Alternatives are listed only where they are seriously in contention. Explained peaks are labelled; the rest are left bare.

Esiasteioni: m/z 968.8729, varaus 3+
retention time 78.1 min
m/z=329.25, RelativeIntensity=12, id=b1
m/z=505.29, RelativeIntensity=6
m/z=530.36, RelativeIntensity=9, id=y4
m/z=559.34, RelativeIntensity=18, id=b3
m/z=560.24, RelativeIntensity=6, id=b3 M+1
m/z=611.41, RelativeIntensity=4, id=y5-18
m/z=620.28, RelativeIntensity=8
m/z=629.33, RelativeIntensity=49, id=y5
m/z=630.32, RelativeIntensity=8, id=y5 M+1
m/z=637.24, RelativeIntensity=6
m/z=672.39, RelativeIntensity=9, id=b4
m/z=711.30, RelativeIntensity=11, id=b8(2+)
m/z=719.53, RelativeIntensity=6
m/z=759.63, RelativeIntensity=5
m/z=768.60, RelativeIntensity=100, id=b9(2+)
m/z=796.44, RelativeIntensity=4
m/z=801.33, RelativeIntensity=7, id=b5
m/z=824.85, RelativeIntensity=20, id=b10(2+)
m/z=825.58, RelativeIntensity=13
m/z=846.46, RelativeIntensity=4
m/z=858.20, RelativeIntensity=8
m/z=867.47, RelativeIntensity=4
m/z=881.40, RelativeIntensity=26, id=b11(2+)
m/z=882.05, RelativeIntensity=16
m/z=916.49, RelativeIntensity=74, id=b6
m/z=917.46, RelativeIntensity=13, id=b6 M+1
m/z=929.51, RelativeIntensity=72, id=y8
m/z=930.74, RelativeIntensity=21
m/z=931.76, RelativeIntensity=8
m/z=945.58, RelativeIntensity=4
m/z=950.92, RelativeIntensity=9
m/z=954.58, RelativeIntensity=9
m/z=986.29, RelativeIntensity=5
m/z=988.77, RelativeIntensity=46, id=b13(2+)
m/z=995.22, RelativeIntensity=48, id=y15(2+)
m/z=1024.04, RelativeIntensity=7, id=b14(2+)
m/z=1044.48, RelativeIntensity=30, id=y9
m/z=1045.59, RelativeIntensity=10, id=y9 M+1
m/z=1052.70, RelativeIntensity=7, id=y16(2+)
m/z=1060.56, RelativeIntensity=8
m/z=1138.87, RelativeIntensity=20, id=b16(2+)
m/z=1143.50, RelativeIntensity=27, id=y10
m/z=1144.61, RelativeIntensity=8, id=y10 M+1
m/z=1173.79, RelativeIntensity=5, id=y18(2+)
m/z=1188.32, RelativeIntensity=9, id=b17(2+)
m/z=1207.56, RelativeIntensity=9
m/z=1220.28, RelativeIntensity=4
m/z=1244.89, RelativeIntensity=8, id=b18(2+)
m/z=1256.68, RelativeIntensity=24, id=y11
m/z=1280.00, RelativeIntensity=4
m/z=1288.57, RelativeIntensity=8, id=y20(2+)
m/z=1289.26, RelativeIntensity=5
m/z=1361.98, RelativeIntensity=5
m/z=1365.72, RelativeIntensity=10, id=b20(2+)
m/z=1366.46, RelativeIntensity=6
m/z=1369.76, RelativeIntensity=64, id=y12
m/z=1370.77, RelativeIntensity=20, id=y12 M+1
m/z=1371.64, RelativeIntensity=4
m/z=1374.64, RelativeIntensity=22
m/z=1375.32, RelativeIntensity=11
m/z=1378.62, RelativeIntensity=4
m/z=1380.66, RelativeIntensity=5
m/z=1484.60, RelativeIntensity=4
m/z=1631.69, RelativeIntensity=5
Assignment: [TMT6plex]-VTELEDK[TMT6plex]FDLLVDANDVILER
Match confidence: 99%
PTMs: a TMT 6/10/11-plex tag on the N-terminus and a TMT 6/10/11-plex tag on K7; Molecular formula: C124[13C]8H216N28[15N]2O42; Calculated monoisotopic mass: 2903.5897 Da; Mass error: +2.5 ppm; Source protein: Exosome complex component 10 (EXOSC10, Q01780); Organism: Homo sapiens; Measured neutral mass: 2903.597 Da; Order taken from the database: T2-E3, K7-F8, N15-D16, L19-E20

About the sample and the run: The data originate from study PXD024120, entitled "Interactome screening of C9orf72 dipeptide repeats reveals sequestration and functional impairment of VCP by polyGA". The biological material was derived from Homo sapiens. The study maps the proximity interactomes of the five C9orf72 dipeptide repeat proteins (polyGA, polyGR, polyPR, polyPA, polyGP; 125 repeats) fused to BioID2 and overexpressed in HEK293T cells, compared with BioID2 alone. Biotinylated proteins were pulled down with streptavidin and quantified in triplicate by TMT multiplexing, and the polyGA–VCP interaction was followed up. Recorded for this sample: strain: HEK293T; material: cells; extract: streptavidin pull-down of biotinylated proteins; mixed conditions: BioID2 alone, BioID2-polyGP, -polyGA, -polyPA, -polyGR, -polyPR, pools. Digested with trypsin. Precursors were fragmented using CID; instrument: Orbitrap Fusion Lumos. Fragment masses are of low resolution, good to about 0.5 m/z.